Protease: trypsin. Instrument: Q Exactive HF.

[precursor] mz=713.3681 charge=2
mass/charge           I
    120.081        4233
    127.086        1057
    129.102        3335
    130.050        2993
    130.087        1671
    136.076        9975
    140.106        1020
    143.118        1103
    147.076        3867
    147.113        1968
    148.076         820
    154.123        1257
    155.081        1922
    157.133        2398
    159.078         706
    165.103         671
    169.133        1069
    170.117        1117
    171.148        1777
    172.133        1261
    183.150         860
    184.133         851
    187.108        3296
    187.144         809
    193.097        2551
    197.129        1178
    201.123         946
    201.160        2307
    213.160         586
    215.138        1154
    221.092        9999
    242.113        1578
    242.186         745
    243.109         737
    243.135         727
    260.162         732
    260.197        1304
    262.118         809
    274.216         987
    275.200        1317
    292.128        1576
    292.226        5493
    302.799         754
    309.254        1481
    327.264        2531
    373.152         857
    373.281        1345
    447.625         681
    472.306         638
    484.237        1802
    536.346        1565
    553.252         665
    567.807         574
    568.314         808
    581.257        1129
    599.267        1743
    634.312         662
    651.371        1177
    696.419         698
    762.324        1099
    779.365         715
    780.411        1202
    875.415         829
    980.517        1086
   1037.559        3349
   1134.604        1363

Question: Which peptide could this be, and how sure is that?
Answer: YGAPGSLEDYLLK (0.99)

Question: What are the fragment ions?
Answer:
221.092,b2
136.076,imm(Y)
1037.559,y9
129.102,y1-H2O
193.097,a2
147.113,y1
484.237,internal-PGSLE
599.267,internal-PGSLED
130.087,y1-NH3
242.113,internal-PGS
292.128,b3
536.346,y4
1134.604,y10
373.281,y3
260.197,y2
780.411,y6
651.371,y5
980.517,y8
568.314,y10++ iso1
242.186,y2-H2O
567.807,y10++

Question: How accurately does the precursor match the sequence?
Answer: The m/z should be 713.3666 in theory, so the error is +2.0 ppm.

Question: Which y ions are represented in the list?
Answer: y1, y2, y3, y4, y5, y6, y8, y9 and y10.

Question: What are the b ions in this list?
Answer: b2 and b3.